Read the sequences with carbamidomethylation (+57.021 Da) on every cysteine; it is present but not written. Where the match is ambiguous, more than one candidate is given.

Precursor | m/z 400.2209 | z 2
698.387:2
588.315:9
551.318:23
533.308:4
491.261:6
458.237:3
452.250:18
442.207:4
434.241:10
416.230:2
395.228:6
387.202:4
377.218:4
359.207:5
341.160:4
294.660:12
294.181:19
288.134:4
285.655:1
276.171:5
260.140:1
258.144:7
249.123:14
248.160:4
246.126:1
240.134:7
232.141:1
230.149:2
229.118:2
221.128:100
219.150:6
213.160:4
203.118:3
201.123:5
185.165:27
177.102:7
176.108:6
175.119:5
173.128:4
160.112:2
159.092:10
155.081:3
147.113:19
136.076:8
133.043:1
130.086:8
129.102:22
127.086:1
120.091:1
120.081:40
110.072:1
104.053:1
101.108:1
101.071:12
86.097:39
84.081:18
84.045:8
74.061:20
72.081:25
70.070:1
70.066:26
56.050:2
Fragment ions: {"a2": 221.128, "imm(F)": 120.081, "imm(V)": 72.081, "y5": 551.318, "y1-H2O": 129.102, "a1": 74.061, "y1": 147.113, "y2": 294.181, "imm(K-NH3)": 84.081, "y4": 452.250, "b2": 249.123, "y4-H2O": 434.241, "y1-NH3": 130.086, "VGT internal": 258.144, "VGT-H2O internal": 240.134, "y3": 395.228, "y2-H2O": 276.171, "y3-H2O": 377.218, "y5-H2O": 533.308, "b4-H2O": 387.202, "y6": 698.387, "imm(K)": 101.108}
Peptide call: TFVGTFK (confident)
Modified residues: none; Monoisotopic mass: 798.4276 Da; Bonds covered: 6 of 6; Source protein: Sm protein B (DPMN_170371, A0A9D4DXQ6); Position in protein: 26-32; Order not fixed by the main ion series: none

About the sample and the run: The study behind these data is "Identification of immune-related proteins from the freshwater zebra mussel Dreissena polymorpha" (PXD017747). The biological material was derived from Dreissena polymorpha. Digestion protease: trypsin. Which instrument? Q Exactive HF.